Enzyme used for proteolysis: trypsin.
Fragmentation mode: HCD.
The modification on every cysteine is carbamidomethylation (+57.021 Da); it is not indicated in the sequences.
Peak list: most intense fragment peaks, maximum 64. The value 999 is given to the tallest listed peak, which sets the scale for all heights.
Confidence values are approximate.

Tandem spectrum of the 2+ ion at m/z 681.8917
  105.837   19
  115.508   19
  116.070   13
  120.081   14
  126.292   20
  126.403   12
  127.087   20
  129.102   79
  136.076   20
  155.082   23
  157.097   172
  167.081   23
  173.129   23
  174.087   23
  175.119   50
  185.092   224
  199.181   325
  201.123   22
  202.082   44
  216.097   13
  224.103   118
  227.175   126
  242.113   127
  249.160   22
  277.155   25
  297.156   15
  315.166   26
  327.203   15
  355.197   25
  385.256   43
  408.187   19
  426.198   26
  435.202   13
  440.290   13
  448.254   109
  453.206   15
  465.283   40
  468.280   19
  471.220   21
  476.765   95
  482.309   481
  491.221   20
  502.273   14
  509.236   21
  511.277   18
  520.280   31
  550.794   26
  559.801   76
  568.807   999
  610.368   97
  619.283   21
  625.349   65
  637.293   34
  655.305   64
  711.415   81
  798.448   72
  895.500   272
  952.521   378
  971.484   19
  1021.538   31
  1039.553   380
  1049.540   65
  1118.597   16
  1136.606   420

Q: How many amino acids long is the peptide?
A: Peptide length = 13 residues.

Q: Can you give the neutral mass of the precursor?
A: 1361.769 Da; that is (m/z − 1.00728) times 2.

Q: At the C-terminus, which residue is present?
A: Arginine, i.e. R.

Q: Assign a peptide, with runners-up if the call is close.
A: ILPSGPSTQPPLR [99%]

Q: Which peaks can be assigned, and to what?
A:
  127.09 int. GP-CO
  155.08 int. GP
  157.10 int. PS-CO
  167.08 int. PS-H2O
  175.12 y1
  185.09 int. PS
  199.18 a2
  224.10 int. PSG-H2O
  227.18 b2
  242.11 int. PSG
  355.20 int. LPSG
  385.26 y3
  426.20 int. PSGPS
  440.29 a5
  448.25 y8^2
  465.28 y4-NH3
  468.28 b5
  476.77 y9^2
  482.31 y4
  511.28 y10-H2O^2
  520.28 y10^2
  559.80 y11-H2O^2
  568.81 y11^2
  610.37 y5
  625.35 y12^2
  711.42 y6
  798.45 y7
  895.50 y8
  952.52 y9
  1021.54 y10-H2O
  1039.55 y10
  1118.60 y11-H2O
  1136.61 y11

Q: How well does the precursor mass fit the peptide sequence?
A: m/z (calc) = 681.8906; error = +1.6 ppm.